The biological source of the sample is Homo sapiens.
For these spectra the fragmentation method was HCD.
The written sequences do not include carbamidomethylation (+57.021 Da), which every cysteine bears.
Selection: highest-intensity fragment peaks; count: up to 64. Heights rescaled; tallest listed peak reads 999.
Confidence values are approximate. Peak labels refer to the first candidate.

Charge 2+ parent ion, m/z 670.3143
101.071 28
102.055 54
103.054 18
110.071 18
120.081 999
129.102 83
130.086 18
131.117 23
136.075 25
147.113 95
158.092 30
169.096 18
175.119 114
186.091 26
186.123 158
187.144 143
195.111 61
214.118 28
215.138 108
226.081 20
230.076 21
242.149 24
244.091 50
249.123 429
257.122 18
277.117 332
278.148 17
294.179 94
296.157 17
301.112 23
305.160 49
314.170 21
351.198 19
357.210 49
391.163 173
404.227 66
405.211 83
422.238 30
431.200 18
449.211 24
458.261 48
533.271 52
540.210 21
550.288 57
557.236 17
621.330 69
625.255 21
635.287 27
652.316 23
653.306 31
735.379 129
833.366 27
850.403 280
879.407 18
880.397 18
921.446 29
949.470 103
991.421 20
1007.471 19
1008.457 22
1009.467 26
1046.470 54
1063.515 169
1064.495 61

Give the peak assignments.
y1 +K 147.11 | y2 +F 294.18 | y3 +Q 422.24 | y4 +Q 550.29 | y5 +A 621.33 | y6 +N 735.38 | y7 +D 850.40 | y8 +V 949.47 | y9 +N 1063.52 | b2 +FE 277.12 | b3 +N 391.16 | b9 1046.47 | y1-H2O 129.10 | y1-NH3 130.09 | y3-H2O 404.23 | y3-NH3 405.21 | y4-NH3 533.27 | y7-NH3 833.37 | a2 249.12 | internal NV-CO 186.12 | internal NV 214.12 | internal EN-H2O 226.08 | internal DN 230.08 | internal EN 244.09 | internal QQ 257.12 | internal DNA 301.11 | Q immonium 101.07 | E immonium 102.06 | F immonium 120.08

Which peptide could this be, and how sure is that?
#1 FENVDNAQQFK (99%)